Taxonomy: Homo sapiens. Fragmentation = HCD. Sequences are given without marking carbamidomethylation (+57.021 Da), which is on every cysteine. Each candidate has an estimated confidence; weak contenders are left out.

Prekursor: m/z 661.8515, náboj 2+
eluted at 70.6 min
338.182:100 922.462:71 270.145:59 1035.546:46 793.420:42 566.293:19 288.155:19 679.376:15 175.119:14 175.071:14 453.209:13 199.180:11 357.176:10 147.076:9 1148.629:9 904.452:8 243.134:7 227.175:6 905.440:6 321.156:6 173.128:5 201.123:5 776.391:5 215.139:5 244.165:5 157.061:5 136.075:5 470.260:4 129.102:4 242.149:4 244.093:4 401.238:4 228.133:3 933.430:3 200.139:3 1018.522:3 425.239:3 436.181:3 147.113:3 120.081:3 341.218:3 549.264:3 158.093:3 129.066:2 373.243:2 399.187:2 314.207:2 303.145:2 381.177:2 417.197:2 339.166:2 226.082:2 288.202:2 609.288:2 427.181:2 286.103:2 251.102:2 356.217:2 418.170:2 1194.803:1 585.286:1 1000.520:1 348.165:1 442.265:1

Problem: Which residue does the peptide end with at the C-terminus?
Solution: Arginine, symbol R.

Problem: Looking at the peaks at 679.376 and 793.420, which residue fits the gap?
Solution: Gap of 114.044 observed, consistent with residue mass 114.043 for asparagine (N).

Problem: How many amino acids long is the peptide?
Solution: Number of residues: 11.

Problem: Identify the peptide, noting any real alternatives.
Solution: SSLLENLLDYR (99%)

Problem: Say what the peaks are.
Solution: 136.08: Imm-Y, 147.08: a2, 157.06: b2-H2O, 158.09: y1-NH3, 173.13: int. SL-CO, 175.07: b2, 175.12: y1, 199.18: int. LL-CO, 200.14: int. NL-CO, 201.12: int. SL, 215.14: int. LE-CO, 226.08: int. EN-H2O, 227.18: int. LL, 228.13: int. NL, 243.13: int. LE, 244.09: int. EN, 270.15: b3-H2O, 288.16: b3, 314.21: int. SLL, 321.16: y2-NH3, 338.18: y2, 339.17: int. LEN-H2O, 341.22: int. NLL, 356.22: int. LLE, 357.18: int. LEN, 373.24: a4, 401.24: b4, 436.18: y3-NH3, 453.21: y3, 470.26: int. LLEN, 549.26: y4-NH3, 566.29: y4, 679.38: y5, 776.39: y6-NH3, 793.42: y6, 904.45: y7-H2O, 905.44: y7-NH3, 922.46: y7, 1018.52: y8-NH3, 1035.55: y8, 1148.63: y9

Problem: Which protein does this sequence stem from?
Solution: Dedicator of cytokinesis protein 5 (DOCK5, Q9H7D0), residues 1198 to 1208.

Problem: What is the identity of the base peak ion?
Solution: The peak at m/z 338.182 is the ion y2, which here means the last 2 residues (YR), charge 1+.

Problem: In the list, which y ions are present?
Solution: y1, y2, y3, y4, y5, y6, y7, y8 and y9.